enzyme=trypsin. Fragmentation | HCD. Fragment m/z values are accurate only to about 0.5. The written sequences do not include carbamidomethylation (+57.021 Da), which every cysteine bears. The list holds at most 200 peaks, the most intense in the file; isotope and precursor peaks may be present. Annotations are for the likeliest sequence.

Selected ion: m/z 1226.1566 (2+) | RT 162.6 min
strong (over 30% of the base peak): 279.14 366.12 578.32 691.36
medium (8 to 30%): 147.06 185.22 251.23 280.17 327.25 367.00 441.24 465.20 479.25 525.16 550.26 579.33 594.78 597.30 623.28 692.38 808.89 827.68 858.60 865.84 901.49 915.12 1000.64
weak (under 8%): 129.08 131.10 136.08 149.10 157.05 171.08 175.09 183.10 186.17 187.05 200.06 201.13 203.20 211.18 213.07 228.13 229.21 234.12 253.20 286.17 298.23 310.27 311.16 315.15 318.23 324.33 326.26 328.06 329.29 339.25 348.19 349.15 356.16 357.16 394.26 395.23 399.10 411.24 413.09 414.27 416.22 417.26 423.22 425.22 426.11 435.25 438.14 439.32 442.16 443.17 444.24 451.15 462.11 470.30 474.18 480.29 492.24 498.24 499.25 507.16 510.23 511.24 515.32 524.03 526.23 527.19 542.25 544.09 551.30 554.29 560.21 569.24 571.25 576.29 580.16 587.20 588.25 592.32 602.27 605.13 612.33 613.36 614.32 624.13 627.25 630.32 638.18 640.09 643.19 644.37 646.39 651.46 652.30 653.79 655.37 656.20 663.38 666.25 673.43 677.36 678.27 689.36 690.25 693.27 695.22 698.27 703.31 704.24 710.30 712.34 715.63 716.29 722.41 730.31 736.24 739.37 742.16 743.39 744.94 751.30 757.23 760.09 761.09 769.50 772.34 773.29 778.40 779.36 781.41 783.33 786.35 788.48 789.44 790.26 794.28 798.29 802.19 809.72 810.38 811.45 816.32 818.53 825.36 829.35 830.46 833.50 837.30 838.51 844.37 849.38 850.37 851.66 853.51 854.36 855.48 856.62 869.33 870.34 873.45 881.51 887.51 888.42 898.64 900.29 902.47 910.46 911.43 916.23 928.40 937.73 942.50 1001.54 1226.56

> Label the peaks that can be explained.
279.14 (y2 +PY); 510.23 (y5 +GSS); 623.28 (y6 +L); 722.41 (y7 +V); 251.23 (b2 +LH); 479.25 (b4 +DL); 578.32 (b5 +V); 691.36 (b6 +L); 788.48 (b7 +P); 901.49 (b8 +L); 1000.64 (b9 +V); 594.78 (b11 2+ +MG); 915.12 (b17 2+); 673.43 (b6-H2O); 550.26 (a5); 663.38 (a6); 366.12 (y3 or b3); 136.08 (immonium Y); 480.29 (b4 iso1); 579.33 (b5 iso1); 692.38 (b6 iso1); 789.44 (b7 iso1); 902.47 (b8 iso1)

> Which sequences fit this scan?
LHDLVLPLVMGVQQGEVLGSSPY (99%)

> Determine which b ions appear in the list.
b2, b4, b5, b6, b7, b8, b9, b11 and b17.

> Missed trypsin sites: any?
Count: 0.

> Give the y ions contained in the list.
y2, y5, y6 and y7.